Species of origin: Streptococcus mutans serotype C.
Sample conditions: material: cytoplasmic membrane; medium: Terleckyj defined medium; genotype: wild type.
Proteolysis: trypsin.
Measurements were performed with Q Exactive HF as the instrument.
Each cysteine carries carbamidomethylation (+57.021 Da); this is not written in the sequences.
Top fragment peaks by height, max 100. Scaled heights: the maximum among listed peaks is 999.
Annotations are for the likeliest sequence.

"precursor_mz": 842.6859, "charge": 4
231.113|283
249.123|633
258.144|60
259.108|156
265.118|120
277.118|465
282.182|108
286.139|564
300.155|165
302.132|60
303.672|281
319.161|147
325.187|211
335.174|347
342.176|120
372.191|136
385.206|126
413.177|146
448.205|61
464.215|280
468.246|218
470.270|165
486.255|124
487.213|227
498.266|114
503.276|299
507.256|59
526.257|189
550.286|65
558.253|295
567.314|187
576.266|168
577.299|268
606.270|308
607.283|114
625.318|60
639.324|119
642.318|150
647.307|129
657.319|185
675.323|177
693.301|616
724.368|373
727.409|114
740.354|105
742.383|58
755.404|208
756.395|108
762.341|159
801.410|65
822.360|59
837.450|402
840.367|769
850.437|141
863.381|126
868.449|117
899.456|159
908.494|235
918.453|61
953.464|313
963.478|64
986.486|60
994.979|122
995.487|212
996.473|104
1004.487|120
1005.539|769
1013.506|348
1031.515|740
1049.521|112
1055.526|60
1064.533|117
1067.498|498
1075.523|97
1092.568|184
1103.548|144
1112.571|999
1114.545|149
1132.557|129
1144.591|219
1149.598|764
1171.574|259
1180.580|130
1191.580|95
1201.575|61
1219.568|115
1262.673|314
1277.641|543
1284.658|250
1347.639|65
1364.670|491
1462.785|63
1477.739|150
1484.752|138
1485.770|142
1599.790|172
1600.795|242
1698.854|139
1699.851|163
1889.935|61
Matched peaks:
335.17: y3
464.22: y4
577.30: y5
724.37: y6
837.45: y7
908.49: y8
1005.54: y9
503.28: y9^2
1092.57: y10
1149.60: y11
1262.67: y12
1462.79: y14
1599.79: y15
1698.85: y16
1112.57: y21^2
277.12: b2
576.27: b5
675.32: b6
1031.52: b9
1144.59: b10
953.46: b17^2
1132.56: y11-NH3
1055.53: y20-NH3^2
1103.55: y21-H2O^2
259.11: b2-H2O
372.19: b3-H2O
487.21: b4-H2O
558.25: b5-H2O
657.32: b6-H2O
899.46: b8-H2O
1013.51: b9-H2O
507.26: b9-H2O^2
994.98: b18-H2O^2
995.49: b18-NH3^2
249.12: a2
258.14: IGS internal
282.18: PAL internal
286.14: DAV internal
300.16: IDA internal
325.19: NIP internal
342.18: NNI internal
413.18: PSNN internal
470.27: KNNI internal
526.26: PSNNL internal
1600.80: y15 M+1
1699.85: y16 M+1
Leading candidate: EFIDAVKNNIPSNNLVDTVIGSPALFLEGMK + a sodium ion in place of a proton (+21.982 Da) (site open) - 0.90
Species: Streptococcus mutans
Observed mass: 3366.714 Da